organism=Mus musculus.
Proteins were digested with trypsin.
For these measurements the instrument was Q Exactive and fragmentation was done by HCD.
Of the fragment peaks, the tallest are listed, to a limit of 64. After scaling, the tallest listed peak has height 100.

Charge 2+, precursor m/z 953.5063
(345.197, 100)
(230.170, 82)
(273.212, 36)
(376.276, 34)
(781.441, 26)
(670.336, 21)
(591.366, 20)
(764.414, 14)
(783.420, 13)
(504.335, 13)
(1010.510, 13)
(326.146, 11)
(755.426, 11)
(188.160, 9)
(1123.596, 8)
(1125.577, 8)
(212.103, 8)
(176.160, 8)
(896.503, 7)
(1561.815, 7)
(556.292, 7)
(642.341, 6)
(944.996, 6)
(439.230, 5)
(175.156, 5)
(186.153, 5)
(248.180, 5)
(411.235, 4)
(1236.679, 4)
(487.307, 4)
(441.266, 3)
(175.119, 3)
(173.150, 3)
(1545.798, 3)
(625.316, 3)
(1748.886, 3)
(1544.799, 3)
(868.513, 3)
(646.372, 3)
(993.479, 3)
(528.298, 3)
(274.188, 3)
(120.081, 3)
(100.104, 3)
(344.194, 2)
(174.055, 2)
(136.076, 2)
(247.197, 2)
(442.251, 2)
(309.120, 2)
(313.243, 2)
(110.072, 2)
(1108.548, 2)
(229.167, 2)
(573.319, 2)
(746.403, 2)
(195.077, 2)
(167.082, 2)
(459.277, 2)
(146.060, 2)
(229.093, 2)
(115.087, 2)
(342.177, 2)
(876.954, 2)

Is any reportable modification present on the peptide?
Yes, this peptide has a TMT 6/10/11-plex tag on the N-terminus, oxidation to kynurenine on W9 and a TMT 6/10/11-plex tag on K12.

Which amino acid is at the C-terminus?
Lysine, written K.

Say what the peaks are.
* 212.103 = internal-PN
* 229.093 = internal-NN
* 230.170 = tag ion
* 326.146 = internal-PNN
* 342.177 = internal-NNL
* 345.197 = b1
* 376.276 = y1
* 439.230 = internal-PNNL
* 442.251 = b2
* 487.307 = y2-NH3
* 504.335 = y2
* 528.298 = a3
* 556.292 = b3
* 591.366 = y3
* 642.341 = a4
* 670.336 = b4
* 755.426 = a5
* 764.414 = y4-NH3
* 781.441 = y4
* 783.420 = b5
* 868.513 = a6
* 896.503 = b6
* 944.996 = p-NH3^2+
* 993.479 = y6-NH3
* 1010.510 = y6
* 1108.548 = b8-NH3
* 1123.596 = y7
* 1125.577 = b8
* 1236.679 = y8
* 1544.799 = y11-NH3
* 1545.798 = y11-NH3 13C
* 1561.815 = y11

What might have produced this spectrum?
[+229.1629]-DPNNLLNDW[+3.9949]SQK[+229.1629] (probable)

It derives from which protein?
26S proteasome non-ATPase regulatory subunit 12 (Psmd12, Q9D8W5), residues 420 to 431.

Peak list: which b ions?
b1, b2, b3, b4, b5, b6 and b8.